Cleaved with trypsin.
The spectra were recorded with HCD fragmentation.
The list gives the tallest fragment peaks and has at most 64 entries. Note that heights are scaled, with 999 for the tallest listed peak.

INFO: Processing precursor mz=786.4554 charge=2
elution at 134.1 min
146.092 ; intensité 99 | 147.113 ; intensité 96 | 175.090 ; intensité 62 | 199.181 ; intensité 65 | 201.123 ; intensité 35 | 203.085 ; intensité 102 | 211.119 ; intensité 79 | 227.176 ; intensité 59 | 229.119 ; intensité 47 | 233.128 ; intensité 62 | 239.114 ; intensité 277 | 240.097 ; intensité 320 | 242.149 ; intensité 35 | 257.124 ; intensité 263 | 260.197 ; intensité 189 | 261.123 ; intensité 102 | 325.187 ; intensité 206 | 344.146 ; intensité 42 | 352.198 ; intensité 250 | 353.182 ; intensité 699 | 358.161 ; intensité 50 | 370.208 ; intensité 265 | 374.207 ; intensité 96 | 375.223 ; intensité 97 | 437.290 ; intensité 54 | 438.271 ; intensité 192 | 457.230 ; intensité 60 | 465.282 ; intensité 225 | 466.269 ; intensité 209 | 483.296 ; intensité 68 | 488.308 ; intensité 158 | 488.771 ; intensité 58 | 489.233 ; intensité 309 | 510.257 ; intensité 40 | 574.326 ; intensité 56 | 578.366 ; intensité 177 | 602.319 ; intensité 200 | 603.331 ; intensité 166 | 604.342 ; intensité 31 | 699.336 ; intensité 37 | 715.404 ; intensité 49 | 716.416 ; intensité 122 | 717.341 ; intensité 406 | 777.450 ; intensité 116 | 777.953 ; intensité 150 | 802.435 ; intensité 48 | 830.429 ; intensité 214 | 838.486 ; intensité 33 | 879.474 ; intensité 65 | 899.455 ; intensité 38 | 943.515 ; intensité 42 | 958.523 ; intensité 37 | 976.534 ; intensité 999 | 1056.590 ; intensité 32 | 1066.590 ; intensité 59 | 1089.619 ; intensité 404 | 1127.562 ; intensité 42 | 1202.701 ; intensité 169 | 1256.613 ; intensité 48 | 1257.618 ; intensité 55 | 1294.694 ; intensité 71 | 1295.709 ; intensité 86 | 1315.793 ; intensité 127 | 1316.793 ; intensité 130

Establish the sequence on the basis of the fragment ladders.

The precursor ion (m/z 786.4554, charge 2+) has a neutral mass of 1570.896 Da.

In the y series, reading runs from the C-terminus and begins at water plus a proton (19.018):
y1 147.113: +128.095 = K
y2 260.197: +113.084 = L/I
y3 375.223: +115.026 = D
y4 488.308: +113.085 = L/I
y5 603.331: +115.023 = D
y6 716.416: +113.085 = L/I
y7 879.474: +163.058 = Y
y8 976.534: +97.060 = P
y9 1089.619: +113.085 = L/I
y10 1202.701: +113.082 = L/I
y11 1315.793: +113.092 = L/I
Step from the final y ion to the whole peptide (MH+): 256.11 = perhaps Q + Q

Take a proton (1.007) as the start and read the b series from the N-terminus:
b2 257.124: +256.117 = perhaps Q + Q
b3 370.208: +113.084 = L/I
b4 483.296: +113.088 = L/I

So far the sequence reads <256.117>LLLPYLDLDLK, with masses in place of the unread parts. Each L may be isoleucine.

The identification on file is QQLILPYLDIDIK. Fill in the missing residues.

256.117 = QQ (calculated 256.117)
The peptide's calculated mass is 1570.897 Da.

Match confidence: near certain, 99%
Ions assigned: y8 = 976.534, b3-NH3 = 353.182, internal PYLDID = 717.341, y9 = 1089.619, b2-NH3 = 240.097, internal PYLD = 489.233, b2-H2O = 239.114, b3 = 370.208, b2 = 257.124, b3-H2O = 352.198, b4-H2O = 465.282, b4-NH3 = 466.269, internal PYLDI = 602.319, y2 = 260.197, b5-H2O = 578.366, y10 = 1202.701, y5 = 603.331, y4 = 488.308, precursor-H2O^2 13C = 777.953, y11 13C = 1316.793, y11 = 1315.793, y6 = 716.416, precursor-H2O^2 = 777.450, internal PY = 261.123, y3 = 375.223, y1 = 147.113, internal LPY = 374.207, b11-H2O = 1294.694, b4 = 483.296, y7 = 879.474, internal LI-CO = 199.181, internal PY-CO = 233.128, internal LDID = 457.230, b9-H2O = 1066.590, internal LI = 227.176, y8^2 = 488.771, internal LD = 229.119, internal DID = 344.146, y8-H2O = 958.523, internal QL = 242.149, internal LD-CO = 201.123, b7-H2O = 838.486